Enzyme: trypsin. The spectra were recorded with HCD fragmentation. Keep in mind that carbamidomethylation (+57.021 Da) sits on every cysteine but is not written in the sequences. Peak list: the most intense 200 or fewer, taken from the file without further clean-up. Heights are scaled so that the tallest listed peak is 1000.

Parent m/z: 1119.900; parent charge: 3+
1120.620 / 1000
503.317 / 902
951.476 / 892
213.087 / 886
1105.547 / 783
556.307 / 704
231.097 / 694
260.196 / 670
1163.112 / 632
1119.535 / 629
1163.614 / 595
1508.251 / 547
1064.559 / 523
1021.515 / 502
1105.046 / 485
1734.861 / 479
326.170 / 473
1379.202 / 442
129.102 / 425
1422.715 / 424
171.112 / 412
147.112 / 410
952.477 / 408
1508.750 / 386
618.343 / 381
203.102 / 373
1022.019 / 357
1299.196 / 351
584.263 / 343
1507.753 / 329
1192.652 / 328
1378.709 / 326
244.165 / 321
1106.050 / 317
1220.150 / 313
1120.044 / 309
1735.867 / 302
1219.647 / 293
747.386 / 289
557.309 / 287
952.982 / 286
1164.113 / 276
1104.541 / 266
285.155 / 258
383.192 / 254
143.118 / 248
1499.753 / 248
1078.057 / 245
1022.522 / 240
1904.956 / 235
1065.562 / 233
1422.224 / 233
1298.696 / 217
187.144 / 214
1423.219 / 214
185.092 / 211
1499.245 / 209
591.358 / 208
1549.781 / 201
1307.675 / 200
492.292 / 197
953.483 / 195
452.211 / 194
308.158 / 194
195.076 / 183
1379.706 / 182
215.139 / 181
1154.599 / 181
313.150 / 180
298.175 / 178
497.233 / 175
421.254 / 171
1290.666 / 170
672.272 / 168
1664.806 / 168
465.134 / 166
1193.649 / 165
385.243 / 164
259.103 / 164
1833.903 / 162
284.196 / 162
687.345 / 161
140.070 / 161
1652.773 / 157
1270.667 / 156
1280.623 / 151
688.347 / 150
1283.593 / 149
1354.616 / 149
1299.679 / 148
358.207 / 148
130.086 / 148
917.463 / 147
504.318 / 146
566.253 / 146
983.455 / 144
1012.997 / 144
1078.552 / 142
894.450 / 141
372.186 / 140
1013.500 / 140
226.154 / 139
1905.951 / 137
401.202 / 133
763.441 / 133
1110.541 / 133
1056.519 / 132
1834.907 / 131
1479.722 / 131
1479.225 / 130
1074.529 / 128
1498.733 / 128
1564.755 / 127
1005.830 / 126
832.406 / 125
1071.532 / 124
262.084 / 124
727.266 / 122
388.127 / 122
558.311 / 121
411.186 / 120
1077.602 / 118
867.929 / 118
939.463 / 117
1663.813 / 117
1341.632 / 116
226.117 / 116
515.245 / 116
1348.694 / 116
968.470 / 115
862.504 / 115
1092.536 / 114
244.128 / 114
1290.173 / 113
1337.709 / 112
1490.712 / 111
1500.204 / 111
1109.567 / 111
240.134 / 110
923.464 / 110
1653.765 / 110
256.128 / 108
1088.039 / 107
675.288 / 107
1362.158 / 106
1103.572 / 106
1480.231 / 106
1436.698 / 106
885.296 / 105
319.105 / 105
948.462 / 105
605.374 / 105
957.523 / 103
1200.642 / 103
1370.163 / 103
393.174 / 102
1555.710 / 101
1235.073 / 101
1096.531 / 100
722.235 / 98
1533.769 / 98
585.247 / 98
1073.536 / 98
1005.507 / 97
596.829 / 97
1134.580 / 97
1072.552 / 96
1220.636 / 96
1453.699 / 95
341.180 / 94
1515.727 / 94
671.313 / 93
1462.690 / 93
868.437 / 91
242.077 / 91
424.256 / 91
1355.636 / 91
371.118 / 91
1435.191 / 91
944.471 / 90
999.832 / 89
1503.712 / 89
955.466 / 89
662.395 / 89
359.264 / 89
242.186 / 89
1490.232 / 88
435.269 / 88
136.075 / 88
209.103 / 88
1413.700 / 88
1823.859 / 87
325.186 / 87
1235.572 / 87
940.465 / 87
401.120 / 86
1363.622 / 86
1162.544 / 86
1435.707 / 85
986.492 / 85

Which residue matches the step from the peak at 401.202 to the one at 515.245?
That is a gap of 114.043, so it matches asparagine (N) (residue mass 114.043).

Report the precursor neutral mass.
Neutral mass = 3 × (m/z − 1.00728) = 3356.678 Da.

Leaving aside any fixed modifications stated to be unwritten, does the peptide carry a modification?
Yes, this peptide carries deamidation on Q1.

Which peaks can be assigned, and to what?
y5 = 503.317 | y9 = 951.476 | b2-H2O = 213.087 | b2 = 231.097 | y2 = 260.196 | y22^2 = 1163.112 | y22^2 13C = 1163.614 | y29^2 13C = 1508.251 | y10 = 1064.559 | y19^2 = 1021.515 | y16 = 1734.861 | b3-H2O = 326.170 | y26^2 13C = 1379.202 | y1-H2O = 129.102 | y27^2 13C = 1422.715 | int(IG) = 171.112 | y1 = 147.112 | y9 13C = 952.477 | y29^2 13C2 = 1508.750 | y6 = 618.343 | a2 = 203.102 | y19^2 13C = 1022.019 | y25^2 13C = 1299.196 | b6-H2O = 584.263 | y29^2 = 1507.753 | y11 = 1192.652 | y26^2 = 1378.709 | y23^2 13C = 1220.150 | y16 13C = 1735.867 | y23^2 = 1219.647 | y7 = 747.386 | y22^2 13C2 = 1164.113 | int(IGN) = 285.155 | b4-H2O = 383.192 | int(IG-CO) = 143.118 | y29-H2O^2 13C2 = 1499.753 | y20^2 = 1078.057 | y19^2 13C2 = 1022.522 | y18 = 1904.956 | y10 13C = 1065.562 | y27^2 = 1422.224 | y25^2 = 1298.696 | y27^2 13C2 = 1423.219 | y29-H2O^2 13C = 1499.245 | y14 = 1549.781 | y12 = 1307.675 | y9 13C2 = 953.483 | y26^2 13C2 = 1379.706 | y4-NH3^2 = 215.139 | y22-NH3^2 = 1154.599 | b5-H2O = 497.233 | int(GLIH) = 421.254 | y25-NH3^2 13C = 1290.666 | y15 13C = 1664.806 | y11 13C = 1193.649 | int(TIGL) = 385.243 | int(GNS) = 259.103 | int(IGL) = 284.196 | y1-NH3 = 130.086 | y17^2 = 917.463 | y5 13C = 504.318 | y19-NH3^2 = 1012.997 | y20^2 13C = 1078.552 | y8 = 894.450 | int(QDK) = 372.186 | y19-NH3^2 13C = 1013.500 | y18 13C = 1905.951 | b4 = 401.202 | y28^2 13C = 1479.722 | y28^2 = 1479.225 | y29-H2O^2 = 1498.733 | y15^2 = 832.406 | y16^2 = 867.929 | y15 = 1663.813 | b5 = 515.245 | int(DK) = 244.128 | y25-NH3^2 = 1290.173 | b29^2 = 1500.204 | b26-NH3^2 = 1362.158 | y28^2 13C2 = 1480.231 | int(CGT) = 319.105 | b6-NH3 = 585.247 | y29^3 = 1005.507 | y11^2 = 596.829 | b14 = 1453.699 | y16^2 13C = 868.437 | y18-NH3^2 = 944.471 | y3 = 359.264 | y2-H2O = 242.186 | int(LIHA) = 435.269 | int(HA) = 209.103 | y27-NH3^2 = 1413.700

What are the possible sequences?
Q(deam)TIGNSCGTIGLIHAVANNQDKLGFEDGSVLK (confident)